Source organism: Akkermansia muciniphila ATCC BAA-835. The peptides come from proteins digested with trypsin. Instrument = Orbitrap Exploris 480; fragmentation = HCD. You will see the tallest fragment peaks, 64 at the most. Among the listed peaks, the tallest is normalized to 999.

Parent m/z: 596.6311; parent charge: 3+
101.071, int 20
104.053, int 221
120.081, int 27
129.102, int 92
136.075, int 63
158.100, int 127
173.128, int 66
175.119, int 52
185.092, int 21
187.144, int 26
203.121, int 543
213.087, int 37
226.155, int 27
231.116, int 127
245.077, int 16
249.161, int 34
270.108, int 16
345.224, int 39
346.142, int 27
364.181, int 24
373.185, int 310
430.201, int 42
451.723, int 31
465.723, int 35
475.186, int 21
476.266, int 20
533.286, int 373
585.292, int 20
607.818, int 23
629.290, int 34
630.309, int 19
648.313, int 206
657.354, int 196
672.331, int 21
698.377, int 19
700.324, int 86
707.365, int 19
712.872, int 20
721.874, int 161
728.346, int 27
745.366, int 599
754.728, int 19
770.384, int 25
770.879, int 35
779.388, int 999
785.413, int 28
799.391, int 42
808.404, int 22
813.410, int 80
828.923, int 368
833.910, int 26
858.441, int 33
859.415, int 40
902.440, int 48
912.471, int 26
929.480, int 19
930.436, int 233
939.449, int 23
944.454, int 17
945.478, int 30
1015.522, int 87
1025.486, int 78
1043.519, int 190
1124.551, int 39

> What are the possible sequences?
MVDEVREALPDGMGIR, confident

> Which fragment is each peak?
779.388 y14++, 745.366 y7+, 203.121 a2+, 533.286 y5+, 828.923 y15++, 373.185 y7++, 930.436 b8+, 104.053 immonium M, 648.313 y6+, 657.354 y12++, 1043.519 b9+, 721.874 y13++, 231.116 b2+, 1015.522 a9+, 175.119 y1+, 902.440 a8+, 430.201 b7++, 345.224 y3+, 213.087 int(PD), 770.879 y14-NH3++, 465.723 b8++, 346.142 b3+, 728.346 y7-NH3+, 770.384 y14-H2O++, 364.181 y7-H2O++, 607.818 y11++, 185.092 int(PD-CO), 475.186 b4+, 476.266 y4+, 712.872 y13-H2O++, 929.480 y9+, 630.309 y6-H2O+, 270.108 int(PDG), 245.077 int(DE)

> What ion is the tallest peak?
The peak at m/z 779.388 belongs to y14++, i.e. the last 14 residues (DEVREALPDGMGIR), charge 2+.

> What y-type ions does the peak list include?
y1, y3, y4, y5, y6, y7, y9, y11, y12, y13, y14 and y15.

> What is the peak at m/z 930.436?
m/z 930.436 is b8+: the first 8 residues (MVDEVREA), charge 1+.